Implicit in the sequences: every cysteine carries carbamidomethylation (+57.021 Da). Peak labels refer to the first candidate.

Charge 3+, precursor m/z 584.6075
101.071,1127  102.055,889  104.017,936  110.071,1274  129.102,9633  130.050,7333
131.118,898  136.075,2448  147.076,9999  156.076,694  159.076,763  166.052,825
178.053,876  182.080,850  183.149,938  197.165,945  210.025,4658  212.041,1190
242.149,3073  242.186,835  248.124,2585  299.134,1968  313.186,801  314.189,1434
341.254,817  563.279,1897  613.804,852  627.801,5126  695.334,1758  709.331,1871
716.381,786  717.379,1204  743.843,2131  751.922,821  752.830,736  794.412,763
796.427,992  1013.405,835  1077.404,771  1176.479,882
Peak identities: 147.08 = y1+, 248.12 = y2+, 242.19 = b2+, 341.25 = b3+, 717.38 = b7+, 563.28 = b11++, 627.80 = b12++, 709.33 = b13++, 130.05 = y1-NH3+, 743.84 = b14-H2O++, 101.07 = Imm-Q, 102.06 = Imm-E, 110.07 = Imm-H, 136.08 = Imm-Y
Match: KIVSSSDVGHDEYSTQ
P(correct): 0.99
Not ruled out: none
Modified residues: none
Share of listed intensity explained: 50%
Cleavages seen: 8 of 15
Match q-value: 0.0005

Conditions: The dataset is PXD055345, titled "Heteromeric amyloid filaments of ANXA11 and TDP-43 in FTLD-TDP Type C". organism=Homo sapiens. Recorded for this sample: material: prefrontal cortex, sarkosyl-insoluble filament extract; clinical group: FTLD-TDP type C; extract: sarkosyl-insoluble, chymotrypsin digest; fraction: 1. Peptides were generated by digestion with chymotrypsin. Run on Q Exactive Plus, fragmented with HCD.